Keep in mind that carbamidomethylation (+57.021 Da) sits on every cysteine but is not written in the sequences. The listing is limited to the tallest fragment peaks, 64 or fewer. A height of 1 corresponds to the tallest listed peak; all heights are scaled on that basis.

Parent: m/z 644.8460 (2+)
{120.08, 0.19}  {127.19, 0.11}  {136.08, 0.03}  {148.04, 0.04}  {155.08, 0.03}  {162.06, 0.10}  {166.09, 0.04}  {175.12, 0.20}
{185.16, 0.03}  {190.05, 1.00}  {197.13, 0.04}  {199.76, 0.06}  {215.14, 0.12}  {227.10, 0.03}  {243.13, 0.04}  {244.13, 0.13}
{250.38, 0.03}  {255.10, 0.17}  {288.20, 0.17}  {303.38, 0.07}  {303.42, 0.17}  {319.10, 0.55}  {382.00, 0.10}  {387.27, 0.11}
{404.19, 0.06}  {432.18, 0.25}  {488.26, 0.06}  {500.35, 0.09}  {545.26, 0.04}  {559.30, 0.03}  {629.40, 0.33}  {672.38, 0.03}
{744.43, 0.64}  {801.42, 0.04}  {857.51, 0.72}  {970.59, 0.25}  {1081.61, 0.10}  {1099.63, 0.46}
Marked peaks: 175.12 -> y(1), 288.20 -> y(2), 387.27 -> y(3), 500.35 -> y(4), 629.40 -> y(5), 744.43 -> y(6), 857.51 -> y(7), 970.59 -> y(8), 1099.63 -> y(9), 190.05 -> b(1), 319.10 -> b(2), 432.18 -> b(3), 545.26 -> b(4), 1081.61 -> y(9)-H2O, 255.10 -> b(2)-CH4SO, 162.06 -> a(1), 404.19 -> a(3), 215.14 -> int EL-CO, 243.13 -> int EL
Top hit: (+42.01)-M(+15.99)ELLDELVLR (secure)
Chemical formula: C56H97N13O19S; Theoretical neutral mass: 1287.6744 Da; Cleavages seen: 9 of 9; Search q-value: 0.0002; Protein match: F-box domain-containing protein (AWC38_SpisGene4554, A0A2B4SNZ5); Residues: 2-11; Precursor neutral mass: 1287.677 Da; Order not shown by the fragments: none

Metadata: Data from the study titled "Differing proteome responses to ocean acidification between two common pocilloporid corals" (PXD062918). The biological source of the sample is Stylophora pistillata. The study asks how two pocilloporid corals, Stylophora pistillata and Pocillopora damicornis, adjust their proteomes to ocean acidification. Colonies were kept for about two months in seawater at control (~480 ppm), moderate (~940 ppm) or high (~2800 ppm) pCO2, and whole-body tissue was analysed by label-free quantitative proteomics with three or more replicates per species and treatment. The sample: material: whole body tissue; treatment: seawater pCO2 ~480 ppm (control); time: 62 days; medium: seawater at 28 C; method: Q Exactive HF, label-free. The protein sample was treated with trypsin for digestion. Fragmentation technique: HCD.